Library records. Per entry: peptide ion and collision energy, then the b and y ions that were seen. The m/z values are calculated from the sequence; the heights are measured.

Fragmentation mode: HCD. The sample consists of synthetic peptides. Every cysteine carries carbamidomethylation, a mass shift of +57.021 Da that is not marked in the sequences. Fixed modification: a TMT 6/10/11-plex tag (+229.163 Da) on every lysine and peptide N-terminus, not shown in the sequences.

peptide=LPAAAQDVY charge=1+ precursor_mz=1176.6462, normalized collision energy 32
(182.081 2) y1, (343.254 92) b1, (440.307 8) b2, (511.344 32) b3, (524.235 3) y4, (582.381 47) b4, (595.272 1) y5, (653.418 34) b5,
(781.477 23) b6, (834.399 34) y8, (896.504 100) b7, (995.572 28) b8

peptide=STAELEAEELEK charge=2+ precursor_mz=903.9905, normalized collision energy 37
(317.202 42) b1, (376.276 100) y1, (418.250 41) b2, (489.287 42) b3, (505.318 47) y2, (618.402 22) y3, (731.414 60) b5, (747.445 40) y4,
(860.456 88) b6, (876.488 30) y5, (931.493 45) b7, (947.525 53) y6, (1060.536 48) b8, (1076.567 35) y7, (1189.579 68) b9, (1302.663 20) b10,
(1318.694 13) y9, (1389.731 13) y10, (1431.705 21) b11, (1490.779 11) y11

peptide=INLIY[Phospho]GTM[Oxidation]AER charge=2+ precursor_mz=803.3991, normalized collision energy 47
(175.119 96) y1, (304.162 13) y2, (343.254 55) b1, (375.199 24) y3, (457.297 100) b2, (570.381 76) b3, (683.465 42) b4, (926.495 5) b5,
(983.516 4) b6, (1084.564 2) b7

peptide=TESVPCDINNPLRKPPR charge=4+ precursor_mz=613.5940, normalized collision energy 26
(478.635 30) y10+++, (547.292 35) b3, (602.672 100) y13+++, (646.361 50) b4, (660.907 5) y9++, (717.449 5) y10++, (774.962 10) y11++, (854.978 15) y12++,
(903.504 60) y13++, (1018.471 10) b7

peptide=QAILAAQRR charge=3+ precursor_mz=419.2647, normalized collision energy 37
(166.114 1) y2++, (175.119 48) y1, (230.143 1) y3++, (265.662 3) y4++, (301.180 3) y5++, (331.220 2) y2, (357.722 5) y6++, (358.229 45) b1,
(414.264 3) y7++, (429.266 100) b2, (449.783 7) y8++, (459.279 3) y3, (530.316 7) y4, (542.350 62) b3, (601.353 11) y5, (655.434 20) b4,
(714.437 8) y6, (726.471 7) b5, (797.508 2) b6, (827.521 2) y7, (898.558 4) y8

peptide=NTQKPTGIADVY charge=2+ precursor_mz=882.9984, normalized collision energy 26
(344.213 2) b1, (445.261 1) b2, (564.843 3) b6++, (573.319 2) b3, (593.353 3) b7++, (649.895 16) b8++, (685.414 13) b9++, (742.927 100) b10++,
(792.461 55) b11++, (835.420 5) y8, (930.577 8) b4, (1128.678 1) b6, (1192.677 3) y9, (1298.783 1) b8, (1421.784 2) y11

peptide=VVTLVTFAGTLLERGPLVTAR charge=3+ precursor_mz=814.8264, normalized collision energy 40
(175.119 93) y1, (246.156 10) y2, (329.239 100) b1, (347.204 16) y3, (428.307 58) b2, (435.269 33) y8++, (446.272 9) y4, (529.355 70) b3,
(556.333 5) y10++, (559.356 7) y5, (612.875 7) y11++, (642.439 92) b4, (656.409 22) y6, (691.909 10) y13++, (713.430 64) y7, (727.428 15) y14++,
(741.507 67) b5, (800.962 6) y15++, (842.555 53) b6, (851.486 33) y16++, (865.524 7) b14++, (869.532 10) y8, (894.035 4) b15++, (901.020 25) y17++,
(957.562 29) y18++, (989.623 5) b7, (999.103 13) b17++, (1008.086 52) y19++, (1048.638 14) b18++, (1057.620 69) y20++, (1060.660 15) b8, (1099.161 4) b19++,
(1117.682 5) b9, (1218.729 5) b10, (1382.811 6) y13, (1701.965 4) y16

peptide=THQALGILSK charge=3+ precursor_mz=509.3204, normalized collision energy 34
(234.642 1) b2++, (288.700 2) y3++, (298.671 85) b3++, (331.218 2) b1, (334.190 100) b4++, (376.276 21) y1, (390.732 22) b5++, (419.243 98) b6++,
(463.308 73) y2, (468.277 30) b2, (475.785 9) b7++, (532.327 2) b8++, (576.392 61) y3, (596.335 7) b3, (667.372 11) b4, (689.476 8) y4,
(746.497 33) y5, (780.457 3) b5, (837.478 13) b6, (859.581 6) y6, (930.619 2) y7, (950.562 2) b7

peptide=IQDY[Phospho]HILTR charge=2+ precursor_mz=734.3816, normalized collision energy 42
(175.119 78) y1, (276.167 36) y2, (343.254 44) b1, (389.251 37) y3, (471.313 22) b2, (483.718 62) b5++, (502.335 15) y4, (540.260 6) b6++,
(586.340 100) b3, (639.394 12) y5, (829.369 40) b4, (882.423 37) y6, (966.428 32) b5, (997.450 7) y7, (1079.512 6) b6, (1293.644 12) b8

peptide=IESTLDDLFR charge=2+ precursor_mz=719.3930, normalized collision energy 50
(175.119 100) y1, (322.187 17) y2, (343.254 32) b1, (435.271 59) y3, (472.297 36) b2, (550.298 26) y4, (559.329 23) b3, (660.377 19) b4,
(665.325 2) y5, (773.461 3) b5, (888.488 7) b6, (966.489 1) y8, (1003.515 9) b7

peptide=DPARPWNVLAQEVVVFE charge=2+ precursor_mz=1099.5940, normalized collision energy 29
(295.129 10) y2, (345.197 26) b1, (394.197 1) y3, (493.266 1) y4, (513.287 1) b3, (583.319 1) b8++, (639.861 2) b9++, (669.388 2) b4,
(675.380 1) b10++, (739.409 8) b11++, (803.931 42) b12++, (853.465 65) b13++, (902.999 100) b14++, (952.520 64) b6, (1026.067 13) b16++, (1278.716 2) b9,
(1349.753 2) b10, (1606.854 1) b12, (1804.991 1) b14, (1853.991 3) y16

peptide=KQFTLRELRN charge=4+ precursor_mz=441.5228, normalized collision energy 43
(133.061 9) y1, (289.162 5) y2, (294.218 41) b1++, (358.247 100) b2++, (400.741 2) y6++, (402.246 24) y3, (411.601 19) b6+++, (431.781 53) b3++,
(454.615 14) b7+++, (482.305 35) b4++, (492.310 19) b8+++, (531.289 15) y4, (538.847 11) b5++, (587.428 4) b1, (681.419 4) b7++

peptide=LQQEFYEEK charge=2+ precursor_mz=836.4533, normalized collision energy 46
(343.254 100) b1, (376.276 41) y1, (471.313 76) b2, (505.318 18) y2, (599.371 39) b3, (634.361 13) y3, (728.414 46) b4, (797.424 10) y4,
(875.482 13) b5, (944.493 5) y5, (1038.546 2) b6